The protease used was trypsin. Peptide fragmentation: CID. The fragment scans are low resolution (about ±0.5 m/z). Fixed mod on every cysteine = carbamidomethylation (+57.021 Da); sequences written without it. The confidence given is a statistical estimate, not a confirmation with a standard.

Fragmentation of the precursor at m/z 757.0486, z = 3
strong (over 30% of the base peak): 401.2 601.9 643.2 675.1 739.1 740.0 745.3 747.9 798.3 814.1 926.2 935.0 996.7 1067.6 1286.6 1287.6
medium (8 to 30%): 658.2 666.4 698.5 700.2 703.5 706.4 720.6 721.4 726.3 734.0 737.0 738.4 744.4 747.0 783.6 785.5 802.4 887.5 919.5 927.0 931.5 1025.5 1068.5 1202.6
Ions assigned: y3 at 401.2, y11++ at 601.9, b5 at 643.2, y12++ or y6 at 658.2, b6-H2O or b13++ at 726.3, b6 at 744.4, y15++ at 814.1, y16++ at 887.5, y8 at 919.5, b17-H2O++ at 926.2, b17++ at 935.0, y18++ at 996.7, b9 at 1067.6, b9 13C at 1068.5, y11 at 1202.6
Proposed peptide: NYFAFTPLLPSVTCGTVEPR [90%]
Mods: only the fixed ones
Mass error: -0.4 ppm
Explained intensity: 47%
Bond coverage: 7 of 19
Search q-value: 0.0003
Precursor neutral mass: 2268.124 Da